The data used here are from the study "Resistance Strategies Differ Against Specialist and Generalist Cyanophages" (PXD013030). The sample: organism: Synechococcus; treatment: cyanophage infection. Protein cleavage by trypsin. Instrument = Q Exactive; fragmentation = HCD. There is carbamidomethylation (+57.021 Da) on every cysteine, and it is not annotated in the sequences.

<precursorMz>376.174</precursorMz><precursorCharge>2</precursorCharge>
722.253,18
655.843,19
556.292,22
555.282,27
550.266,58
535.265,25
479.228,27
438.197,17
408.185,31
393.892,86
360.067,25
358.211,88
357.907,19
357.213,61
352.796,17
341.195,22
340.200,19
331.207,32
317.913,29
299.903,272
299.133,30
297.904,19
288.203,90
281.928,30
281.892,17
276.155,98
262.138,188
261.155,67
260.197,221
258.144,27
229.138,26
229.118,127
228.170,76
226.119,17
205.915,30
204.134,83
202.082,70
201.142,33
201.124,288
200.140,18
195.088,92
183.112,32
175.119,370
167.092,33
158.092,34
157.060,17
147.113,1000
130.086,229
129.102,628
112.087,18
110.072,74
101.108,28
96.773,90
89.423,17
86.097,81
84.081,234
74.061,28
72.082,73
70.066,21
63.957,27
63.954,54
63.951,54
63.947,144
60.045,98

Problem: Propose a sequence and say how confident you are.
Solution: SNAAM(+15.99)NK
Conf.: confident, 98%

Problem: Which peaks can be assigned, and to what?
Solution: 147.11 is y1, 261.16 is y2, 479.23 is y4, 550.27 is y5, 202.08 is b2, 129.10 is y1-18, 130.09 is y1-17, 60.05 is a1, 84.08 is K-17 immonium, 101.11 is K immonium

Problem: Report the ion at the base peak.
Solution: You are looking at y1 at m/z 147.113, which corresponds to the last residue (K), charge 1+.

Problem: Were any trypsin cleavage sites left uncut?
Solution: Missed sites: 0.

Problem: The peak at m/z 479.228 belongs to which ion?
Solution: For m/z 479.228, the assignment is y4: the last 4 residues (AMNK), charge 1+.